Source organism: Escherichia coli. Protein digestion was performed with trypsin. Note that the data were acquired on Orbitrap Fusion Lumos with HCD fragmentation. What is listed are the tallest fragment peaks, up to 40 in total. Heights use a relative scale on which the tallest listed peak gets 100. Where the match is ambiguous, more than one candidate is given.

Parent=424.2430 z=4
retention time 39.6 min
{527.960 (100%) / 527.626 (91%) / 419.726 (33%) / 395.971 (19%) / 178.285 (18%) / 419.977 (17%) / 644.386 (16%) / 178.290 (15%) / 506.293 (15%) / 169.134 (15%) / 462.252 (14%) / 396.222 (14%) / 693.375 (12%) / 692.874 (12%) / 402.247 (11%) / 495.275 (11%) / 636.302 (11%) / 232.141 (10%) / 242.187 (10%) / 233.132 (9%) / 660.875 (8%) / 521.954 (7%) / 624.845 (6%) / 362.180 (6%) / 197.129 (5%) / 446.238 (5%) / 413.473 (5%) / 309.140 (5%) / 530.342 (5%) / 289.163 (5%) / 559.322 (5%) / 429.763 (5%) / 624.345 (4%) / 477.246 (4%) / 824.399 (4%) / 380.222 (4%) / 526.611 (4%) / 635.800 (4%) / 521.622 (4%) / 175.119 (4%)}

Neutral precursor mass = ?
That works out to 1692.943 Da: (m/z − 1.00728) × 4.

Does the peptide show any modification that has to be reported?
Yes: oxidation on M5.

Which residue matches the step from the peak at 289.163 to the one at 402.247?
The gap comes to 113.084. The residue that fits is leucine or isoleucine (L/I), residue mass 113.084.

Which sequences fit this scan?
IPVHM[Oxidation]IETINKLNR (99%)

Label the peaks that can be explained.
527.960 y13 3+ 13C, 527.626 y13 3+, 395.971 y13 4+, 644.386 y5, 462.252 y11 3+, 396.222 y13 4+ 13C, 693.375 y11 2+ 13C, 692.874 y11 2+, 402.247 y3, 495.275 y12 3+, 660.875 y11-CH4SO 2+, 624.845 y10 2+ 13C, 530.342 y4, 289.163 y2, 429.763 y7 2+, 624.345 y10 2+, 175.119 y1